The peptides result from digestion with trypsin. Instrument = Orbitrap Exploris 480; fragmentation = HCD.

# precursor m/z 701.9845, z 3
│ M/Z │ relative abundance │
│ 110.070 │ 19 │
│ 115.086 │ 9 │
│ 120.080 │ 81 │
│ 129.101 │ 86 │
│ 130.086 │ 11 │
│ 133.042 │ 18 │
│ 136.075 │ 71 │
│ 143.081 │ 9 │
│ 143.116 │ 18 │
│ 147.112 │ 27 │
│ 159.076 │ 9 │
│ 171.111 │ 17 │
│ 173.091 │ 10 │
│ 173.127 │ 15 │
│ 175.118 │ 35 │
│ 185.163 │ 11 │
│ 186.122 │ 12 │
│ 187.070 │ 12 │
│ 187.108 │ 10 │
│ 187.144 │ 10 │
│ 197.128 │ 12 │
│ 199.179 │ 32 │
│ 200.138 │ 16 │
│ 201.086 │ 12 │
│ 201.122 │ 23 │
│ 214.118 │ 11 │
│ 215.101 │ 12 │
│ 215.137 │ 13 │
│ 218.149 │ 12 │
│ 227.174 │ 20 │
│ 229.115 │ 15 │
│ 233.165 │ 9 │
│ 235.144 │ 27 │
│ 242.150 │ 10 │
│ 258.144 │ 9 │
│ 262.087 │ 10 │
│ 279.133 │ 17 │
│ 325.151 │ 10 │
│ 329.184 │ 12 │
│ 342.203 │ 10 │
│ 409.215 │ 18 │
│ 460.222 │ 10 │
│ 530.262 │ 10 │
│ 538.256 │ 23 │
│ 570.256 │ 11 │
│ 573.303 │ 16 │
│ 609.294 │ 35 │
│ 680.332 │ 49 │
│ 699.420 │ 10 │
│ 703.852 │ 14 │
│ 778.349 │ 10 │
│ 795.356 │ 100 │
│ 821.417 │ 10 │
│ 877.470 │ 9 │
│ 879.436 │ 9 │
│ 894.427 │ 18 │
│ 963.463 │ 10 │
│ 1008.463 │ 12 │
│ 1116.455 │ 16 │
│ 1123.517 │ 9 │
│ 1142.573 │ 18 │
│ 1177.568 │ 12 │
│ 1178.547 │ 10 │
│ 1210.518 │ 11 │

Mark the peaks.
| m/z | ion |
|---|---|
| 175.12 | y1 +R |
| 409.22 | y3 +AY |
| 538.26 | y4 +E |
| 609.29 | y5 +A |
| 680.33 | y6 +A |
| 795.36 | y7 +D |
| 894.43 | y8 +V |
| 1008.46 | y9 +N |
| 200.14 | b2 +AK |
| 329.18 | b3 +E |
| 460.22 | b4 +M |
| 573.30 | b5 +I |
| 821.42 | b7 +FT |
| 1210.52 | b10 +C(+57.02)DN |
| 115.09 | AA-28 internal |
| 143.08 | AA internal |
| 159.08 | DA-28 internal |
| 173.09 | AE-28 internal |
| 186.12 | NV-28 internal |
| 187.07 | DA internal |
| 187.11 | VD-28 internal |
| 201.09 | AE internal |
| 214.12 | NV internal |
| 215.10 | VD internal |
| 258.14 | KE internal |
| 120.08 | Imm-F |
| 133.04 | Imm-C(cam) |
| 136.08 | Imm-Y |

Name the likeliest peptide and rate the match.
AKEMIFTC(+57.02)DNVDAAEAYR - 99%

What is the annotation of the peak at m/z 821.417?
What appears at m/z 821.417 is b7, namely the first 7 residues (AKEMIFT), charge 1+.

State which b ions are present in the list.
b2, b3, b4, b5, b7 and b10.